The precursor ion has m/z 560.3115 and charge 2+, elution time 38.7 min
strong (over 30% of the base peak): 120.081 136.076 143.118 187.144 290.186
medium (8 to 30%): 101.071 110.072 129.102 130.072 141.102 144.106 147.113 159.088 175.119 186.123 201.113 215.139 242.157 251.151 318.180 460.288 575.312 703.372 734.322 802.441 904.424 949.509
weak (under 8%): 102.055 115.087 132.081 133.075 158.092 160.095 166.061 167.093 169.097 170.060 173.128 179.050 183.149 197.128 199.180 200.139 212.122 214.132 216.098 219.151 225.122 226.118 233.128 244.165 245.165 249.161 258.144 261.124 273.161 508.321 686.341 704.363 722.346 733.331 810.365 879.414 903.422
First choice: FAVVQIDTAR, fairly high
Theoretical neutral mass: 1118.6084 Da
Error: +0.0 ppm
Bond coverage: 4 of 9
Source protein: 43 kDa receptor-associated protein of the synapse (RAPSN, Q13702)
Order not shown by the fragments: F1-V3, I6-A9
What each peak is:
y1	175.119
y5	575.312
y6	703.372
y7	802.441
b3	318.180
y1-NH3	158.092
y6-NH3	686.341
a3	290.186
imm. Q	101.071
imm. F	120.081

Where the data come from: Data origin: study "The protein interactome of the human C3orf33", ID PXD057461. Sample source (organism): Homo sapiens. Recorded for this sample: strain: U2OS; material: cells; genotype: stable expression of 3xFlag-tagged C3orf33; treatment: anti-Flag affinity purification; medium: DMEM high glucose with 10% FBS; extract: anti-Flag bead eluate (3xFlag peptide competition). Proteins were digested with trypsin. Measurements were performed with Q Exactive as the instrument.